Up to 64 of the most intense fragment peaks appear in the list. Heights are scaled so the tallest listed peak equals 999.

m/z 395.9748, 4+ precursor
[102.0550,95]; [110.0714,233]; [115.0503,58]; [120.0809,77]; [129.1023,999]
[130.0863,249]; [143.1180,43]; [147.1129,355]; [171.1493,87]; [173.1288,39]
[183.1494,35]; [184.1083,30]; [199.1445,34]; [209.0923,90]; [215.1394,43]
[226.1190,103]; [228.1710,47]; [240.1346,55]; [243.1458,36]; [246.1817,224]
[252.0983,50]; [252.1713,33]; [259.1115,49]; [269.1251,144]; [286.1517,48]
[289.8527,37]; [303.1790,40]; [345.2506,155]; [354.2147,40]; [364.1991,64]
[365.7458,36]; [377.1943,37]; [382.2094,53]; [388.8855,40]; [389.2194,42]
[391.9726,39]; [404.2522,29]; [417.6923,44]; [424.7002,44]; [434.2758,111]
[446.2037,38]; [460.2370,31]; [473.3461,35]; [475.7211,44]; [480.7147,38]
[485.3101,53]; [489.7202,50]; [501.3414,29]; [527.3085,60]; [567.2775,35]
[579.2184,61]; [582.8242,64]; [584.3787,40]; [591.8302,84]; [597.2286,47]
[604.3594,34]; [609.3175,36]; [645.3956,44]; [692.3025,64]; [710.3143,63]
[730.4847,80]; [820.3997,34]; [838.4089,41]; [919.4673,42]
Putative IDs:
* [Acetyl]-NKIEGEHGSLKVVK selected as M+1, 0.65
* [Acetyl]-N[Deamidated]KIEGEHGSLKVVK, 0.25
A deamidated peptide is hard to tell from a heavier isotope of the unmodified one.
Measured neutral mass: 1579.870 Da (M+1 peak)
Labelled peaks for the leading candidate: 102.0550: imm E | 110.0714: imm H | 129.1023: y1-H2O | 130.0863: y1-NH3 | 147.1129: y1 | 173.1288: y3 2+ | 228.1710: y2-H2O | 246.1817: y2 | 289.8527: y8 3+ | 345.2506: y3 | 365.7458: y7 2+ | 434.2758: y8 2+ | 473.3461: y4 | 527.3085: y10 2+ | 567.2775: b5-NH3 | 582.8242: y11-H2O 2+ | 591.8302: y11 2+ | 609.3175: b11-H2O 2+ | 730.4847: y7

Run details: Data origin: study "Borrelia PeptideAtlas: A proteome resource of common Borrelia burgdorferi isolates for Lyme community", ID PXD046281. Taxonomy: Borreliella burgdorferi. Sample details: run type: fraction series; strain: B31-5A4; extract: total proteome, high pH reversed-phase fractionation; fraction: fraction 1.